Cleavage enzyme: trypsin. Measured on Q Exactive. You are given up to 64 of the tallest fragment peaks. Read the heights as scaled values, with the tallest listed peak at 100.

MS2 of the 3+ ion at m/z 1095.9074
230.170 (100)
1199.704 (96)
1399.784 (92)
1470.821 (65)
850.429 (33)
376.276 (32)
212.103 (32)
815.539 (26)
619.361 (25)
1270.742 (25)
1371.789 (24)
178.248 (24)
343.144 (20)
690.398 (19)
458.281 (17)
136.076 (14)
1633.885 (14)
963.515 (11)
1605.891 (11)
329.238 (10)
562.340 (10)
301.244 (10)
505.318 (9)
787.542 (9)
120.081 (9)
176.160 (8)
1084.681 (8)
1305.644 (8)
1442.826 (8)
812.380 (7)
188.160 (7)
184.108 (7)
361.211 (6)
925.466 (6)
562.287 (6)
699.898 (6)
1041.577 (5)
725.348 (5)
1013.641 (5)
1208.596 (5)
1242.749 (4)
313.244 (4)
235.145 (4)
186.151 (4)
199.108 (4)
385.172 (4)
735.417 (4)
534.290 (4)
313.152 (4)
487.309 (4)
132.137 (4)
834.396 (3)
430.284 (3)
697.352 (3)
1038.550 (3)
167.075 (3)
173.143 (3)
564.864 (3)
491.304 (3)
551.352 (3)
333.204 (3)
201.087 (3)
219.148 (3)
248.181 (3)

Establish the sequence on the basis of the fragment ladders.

In neutral form, the 3+ precursor at m/z 1095.9074 has a mass of 3284.700 Da.

From the C-terminus, the y series, with water plus one proton (19.018) as its origin:
y1 376.276: +357.258 = K(+229.16)
y2 505.318: +129.042 = E
y3 562.340: +57.022 = G
y4 619.361: +57.021 = G
y5 690.398: +71.037 = A
y6 850.429: +160.031 = C(+57.02)
y7 963.515: +113.086 = L/I
y9 1208.596: +245.081 = a gap, perhaps M + N
y10 1305.644: +97.048 = P
From: last y ion; to: whole peptide (MH+); difference: 1980.06 = an unassigned stretch

b series | from N-terminus | start H+ (1.007):
b1 329.238: +328.231 = V with the terminal +229.16
b2 458.281: +129.043 = E
b3 815.539: +357.258 = K(+229.16)
b5 1013.641: +198.102 = a gap, perhaps P + T
b6 1084.681: +71.040 = A
b7 1199.704: +115.023 = D
b8 1270.742: +71.038 = A
b9 1399.784: +129.042 = E
b10 1470.821: +71.037 = A
b11 1633.885: +163.064 = Y

Given the precursor mass, the b ion at 1633.885 and the y ion at 1305.644 break bonds that are 347.19 apart: an unassigned stretch

Putting the steps together: (+229.16)-VEK(+229.16)<198.102>ADAEAY<347.19>P<245.081>LC(+57.02)AGGEK(+229.16). This is not a full sequence. L is written for L/I.

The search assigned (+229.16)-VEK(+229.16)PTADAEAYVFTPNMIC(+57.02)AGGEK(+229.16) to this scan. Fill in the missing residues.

The gap of 198.102 is PT, calculated 198.100.
The gap of 347.19 is VFT, calculated 347.185.
The gap of 245.081 is NM, calculated 245.083.
Calculated mass 3284.703 Da; observed 3284.700 Da.

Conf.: 99%
What each peak is:
y1 376.28
y2 505.32
y3 562.34
y4 619.36
y5 690.40
y6 850.43
y7 963.52
y9 1208.60
y10 1305.64
b1 329.24
b2 458.28
b3 815.54
b5 1013.64
b6 1084.68
b7 1199.70
b8 1270.74
b9 1399.78
b10 1470.82
b11 1633.89
y2-18 487.31
a1 301.24
a2 430.28
a3 787.54
a8 1242.75
a9 1371.79
a10 1442.83
a11 1605.89
PN-28 internal 184.11
PT internal 199.11
AE internal 201.09
PN internal 212.10
TPN internal 313.15
PNM internal 343.14
PTAD internal 385.17
Imm-F 120.08
Imm-Y 136.08
cleaved tag 230.17